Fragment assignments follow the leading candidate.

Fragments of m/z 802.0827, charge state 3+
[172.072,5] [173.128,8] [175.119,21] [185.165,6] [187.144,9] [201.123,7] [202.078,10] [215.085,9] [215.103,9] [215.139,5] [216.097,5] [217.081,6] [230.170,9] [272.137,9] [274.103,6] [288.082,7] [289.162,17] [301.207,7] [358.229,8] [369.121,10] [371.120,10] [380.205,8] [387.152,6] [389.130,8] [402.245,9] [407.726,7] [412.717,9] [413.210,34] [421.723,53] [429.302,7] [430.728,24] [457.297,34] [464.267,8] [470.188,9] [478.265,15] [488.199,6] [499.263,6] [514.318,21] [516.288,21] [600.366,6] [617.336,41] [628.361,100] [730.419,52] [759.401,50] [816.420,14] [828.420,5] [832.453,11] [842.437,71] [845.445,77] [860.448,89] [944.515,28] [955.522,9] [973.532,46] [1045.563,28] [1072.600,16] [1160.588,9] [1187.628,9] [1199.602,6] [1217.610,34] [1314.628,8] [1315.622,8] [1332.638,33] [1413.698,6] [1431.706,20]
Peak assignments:
175.12: y1
289.16: y2
402.25: y3
516.29: y4
617.34: y5
730.42: y6
845.45: y7
944.52: y8
1045.56: y9
1160.59: y10
1217.61: y11
1332.64: y12
1431.71: y13
301.21: b1
358.23: b2
457.30: b3
514.32: b4
628.36: b5
759.40: b6
860.45: b7
973.53: b8
1072.60: b9
1187.63: b10
272.14: y2-17
499.26: y4-17
828.42: y7-17
1199.60: y11-18
1314.63: y12-18
1315.62: y12-17
1413.70: y13-18
842.44: b7-18
955.52: b8-18
429.30: a3
600.37: a5
832.45: a7
172.07: int(GN)
173.13: int(TV-28)
187.14: int(TI-28)
201.12: int(TV)
215.10: int(VD)
215.14: int(TI)
216.10: int(TN)
217.08: int(DT)
274.10: int(GDT)
288.08: int(DGD)
387.15: int(VDGD)
389.13: int(DGDT)
230.17: intact tag
Peptide candidates:
  [+229.1629]-AGVGNMTIVDGDTVDITNINR (prob. 99%)
Precursor mass error: -0.2 ppm; Cleavages seen: 20 of 20; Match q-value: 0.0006; Observed mass: 2403.226 Da; Stretches of unproven order: none

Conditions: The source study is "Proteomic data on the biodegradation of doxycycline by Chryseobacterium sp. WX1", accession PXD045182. Source organism: Chryseobacterium sp. P567. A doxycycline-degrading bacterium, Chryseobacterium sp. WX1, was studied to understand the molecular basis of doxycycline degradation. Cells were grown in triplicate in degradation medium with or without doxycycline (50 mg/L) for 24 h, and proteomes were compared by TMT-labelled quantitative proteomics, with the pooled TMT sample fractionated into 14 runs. The sample: strain: WX1; material: cells; time: 24 h; medium: doxycycline degradation medium. The proteins underwent trypsin digestion. Instrument: Orbitrap Exploris 480 (fragmentation by HCD).